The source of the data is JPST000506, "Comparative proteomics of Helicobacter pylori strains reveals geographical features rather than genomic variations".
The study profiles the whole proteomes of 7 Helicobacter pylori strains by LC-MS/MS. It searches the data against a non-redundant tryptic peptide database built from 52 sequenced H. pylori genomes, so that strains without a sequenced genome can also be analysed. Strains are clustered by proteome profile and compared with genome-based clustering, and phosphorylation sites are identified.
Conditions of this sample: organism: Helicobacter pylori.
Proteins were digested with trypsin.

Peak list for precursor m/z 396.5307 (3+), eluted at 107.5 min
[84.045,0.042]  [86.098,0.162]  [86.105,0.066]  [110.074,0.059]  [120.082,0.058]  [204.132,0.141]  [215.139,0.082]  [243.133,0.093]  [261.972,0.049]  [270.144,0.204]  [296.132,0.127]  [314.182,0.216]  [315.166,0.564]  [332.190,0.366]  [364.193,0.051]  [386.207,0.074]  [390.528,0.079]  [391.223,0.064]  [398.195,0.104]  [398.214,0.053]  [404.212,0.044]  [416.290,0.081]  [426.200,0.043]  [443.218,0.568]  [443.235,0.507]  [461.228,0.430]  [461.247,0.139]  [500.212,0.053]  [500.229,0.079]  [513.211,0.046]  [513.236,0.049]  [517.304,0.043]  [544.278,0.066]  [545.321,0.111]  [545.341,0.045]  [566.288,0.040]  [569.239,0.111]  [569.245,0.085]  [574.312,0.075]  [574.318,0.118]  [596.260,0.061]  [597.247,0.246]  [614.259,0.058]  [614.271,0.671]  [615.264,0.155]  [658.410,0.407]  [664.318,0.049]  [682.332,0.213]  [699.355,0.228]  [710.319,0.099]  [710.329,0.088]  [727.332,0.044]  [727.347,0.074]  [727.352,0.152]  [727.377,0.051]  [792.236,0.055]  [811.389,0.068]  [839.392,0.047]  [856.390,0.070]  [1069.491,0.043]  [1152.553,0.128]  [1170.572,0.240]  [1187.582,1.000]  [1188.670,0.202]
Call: no confident match
Precursor neutral mass: 1186.570 Da